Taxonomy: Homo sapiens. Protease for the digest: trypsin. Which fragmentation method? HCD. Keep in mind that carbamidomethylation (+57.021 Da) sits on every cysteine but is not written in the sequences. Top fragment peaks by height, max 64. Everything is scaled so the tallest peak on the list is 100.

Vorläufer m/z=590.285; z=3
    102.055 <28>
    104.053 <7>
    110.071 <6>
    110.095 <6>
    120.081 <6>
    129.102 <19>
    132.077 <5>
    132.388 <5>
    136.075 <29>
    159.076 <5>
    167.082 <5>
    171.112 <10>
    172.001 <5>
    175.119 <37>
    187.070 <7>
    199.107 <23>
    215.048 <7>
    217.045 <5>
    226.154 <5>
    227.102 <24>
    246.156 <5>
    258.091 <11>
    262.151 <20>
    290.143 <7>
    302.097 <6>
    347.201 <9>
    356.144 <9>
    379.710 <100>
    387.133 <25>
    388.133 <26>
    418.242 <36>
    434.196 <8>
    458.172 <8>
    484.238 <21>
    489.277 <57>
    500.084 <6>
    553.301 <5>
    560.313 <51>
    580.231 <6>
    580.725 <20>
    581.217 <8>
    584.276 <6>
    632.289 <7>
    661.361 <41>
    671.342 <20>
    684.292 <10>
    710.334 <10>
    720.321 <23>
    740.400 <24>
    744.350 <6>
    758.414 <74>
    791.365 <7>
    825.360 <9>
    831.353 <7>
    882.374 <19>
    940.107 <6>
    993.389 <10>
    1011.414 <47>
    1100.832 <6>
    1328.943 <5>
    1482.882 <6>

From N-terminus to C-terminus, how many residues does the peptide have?
17 amino acid residues.

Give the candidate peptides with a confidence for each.
KPEEPEN[Deamidated]GEPTAAATAR
ID confidence: confident, 99%
Other contenders: nothing close

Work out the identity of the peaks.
{"y(1)": 175.12, "y(2)": 246.16, "y(3)": 347.20, "y(4)": 418.24, "y(5)": 489.28, "y(6)": 560.31, "y(7)": 661.36, "y(8)": 758.41, "y(8)(2+)": 379.71, "b(2)": 226.15, "b(4)": 484.24, "b(6)": 710.33, "b(7)": 825.36, "b(8)": 882.37, "b(9)": 1011.41, "y(8)-H2O": 740.40, "prec-H2O(3+)": 584.28, "int(GE-CO)": 159.08, "int(PT-CO)": 171.11, "int(GE)": 187.07, "int(PT)": 199.11, "int(PE)": 227.10, "int(EN[Deamidated]G)": 302.10, "int(PEE)": 356.14, "immonium E": 102.06}